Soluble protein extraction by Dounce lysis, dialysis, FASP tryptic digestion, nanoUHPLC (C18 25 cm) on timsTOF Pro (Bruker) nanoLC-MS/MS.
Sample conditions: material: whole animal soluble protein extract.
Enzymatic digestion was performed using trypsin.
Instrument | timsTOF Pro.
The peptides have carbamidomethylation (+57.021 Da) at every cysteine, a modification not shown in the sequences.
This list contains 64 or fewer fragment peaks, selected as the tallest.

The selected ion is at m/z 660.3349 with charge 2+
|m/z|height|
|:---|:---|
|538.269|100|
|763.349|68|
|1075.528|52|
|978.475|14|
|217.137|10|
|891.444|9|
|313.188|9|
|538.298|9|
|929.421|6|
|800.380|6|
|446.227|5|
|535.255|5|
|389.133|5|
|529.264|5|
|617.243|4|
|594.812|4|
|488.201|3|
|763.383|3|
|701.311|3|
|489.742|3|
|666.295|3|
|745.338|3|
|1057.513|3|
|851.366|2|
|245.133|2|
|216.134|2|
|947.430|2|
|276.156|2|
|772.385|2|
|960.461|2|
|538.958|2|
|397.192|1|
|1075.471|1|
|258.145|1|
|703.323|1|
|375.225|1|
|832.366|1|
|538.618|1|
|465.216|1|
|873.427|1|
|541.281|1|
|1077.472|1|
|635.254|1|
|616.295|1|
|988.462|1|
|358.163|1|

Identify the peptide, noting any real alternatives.
#1 MIPSKPMCVEK | 0.99

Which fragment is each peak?
276.156 -> y2 | 375.225 -> y3 | 535.255 -> y4 | 666.295 -> y5 | 763.349 -> y6 | 891.444 -> y7 | 446.227 -> y7 2+ | 978.475 -> y8 | 489.742 -> y8 2+ | 1075.528 -> y9 | 538.269 -> y9 2+ | 594.812 -> y10 2+ | 245.133 -> b2 | 258.145 -> y2-H2O | 745.338 -> y6-H2O | 873.427 -> y7-H2O | 960.461 -> y8-H2O | 1057.513 -> y9-H2O | 529.264 -> y9-H2O 2+ | 217.137 -> a2 | 216.134 -> internal-SK | 313.188 -> internal-PSK | 389.133 -> internal-PMC | 488.201 -> internal-PMCV | 541.281 -> internal-PSKPM | 617.243 -> internal-PMCVE | 701.311 -> internal-PSKPMC

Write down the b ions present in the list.
b2.

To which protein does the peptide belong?
Tr-type G domain-containing protein (XAT740_LOCUS4815, A0A813VIK8, Adineta ricciae), residues 415 to 425; the same sequence is also encoded elsewhere (other genes: 35).

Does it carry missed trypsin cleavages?
No site was missed.